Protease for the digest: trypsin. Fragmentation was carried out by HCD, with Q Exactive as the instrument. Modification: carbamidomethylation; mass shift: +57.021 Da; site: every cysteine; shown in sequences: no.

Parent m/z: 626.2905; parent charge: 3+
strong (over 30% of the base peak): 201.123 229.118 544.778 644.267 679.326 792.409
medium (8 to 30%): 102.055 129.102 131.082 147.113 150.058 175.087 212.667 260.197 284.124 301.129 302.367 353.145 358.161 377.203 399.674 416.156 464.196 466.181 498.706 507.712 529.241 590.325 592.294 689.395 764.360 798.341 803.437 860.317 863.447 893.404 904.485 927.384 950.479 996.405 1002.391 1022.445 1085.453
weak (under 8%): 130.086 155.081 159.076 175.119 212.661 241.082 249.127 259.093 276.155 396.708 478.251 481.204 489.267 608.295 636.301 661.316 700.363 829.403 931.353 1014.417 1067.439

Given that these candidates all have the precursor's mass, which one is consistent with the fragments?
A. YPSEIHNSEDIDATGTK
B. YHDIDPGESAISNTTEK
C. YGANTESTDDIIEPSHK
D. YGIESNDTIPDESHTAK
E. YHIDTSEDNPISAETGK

Choose B, YHDIDPGESAISNTTEK. Series b and y, matched ions: 3 for A, 21 for B, 1 for C, 1 for D and 5 for E.

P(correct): 99%
Peaks accounted for: {"y6": 679.326, "int. IS": 201.123, "y7": 792.409, "b5": 644.267, "int. DI": 229.118, "imm. E": 102.055, "y9": 950.479, "b7": 798.341, "y8": 863.447, "int. PGE": 284.124, "b2": 301.129, "b9-18(2+)": 498.706, "y5": 592.294, "b8": 927.384, "b3": 416.156, "b9-18": 996.405, "y1": 147.113, "b10": 1085.453, "b8(2+)": 464.196, "b4": 529.241, "b9(2+)": 507.712, "int. SA-28": 131.082, "b7(2+)": 399.674, "y1-18": 129.102, "y3": 377.203, "y4": 478.251, "int. SA": 159.076, "int. PG": 155.081, "int. HDID": 481.204, "b9": 1014.417, "y1-17": 130.086, "b10-18": 1067.439, "y2": 276.155, "y6-18": 661.316, "y7(2+)": 396.708, "y12-18(2+)": 608.295}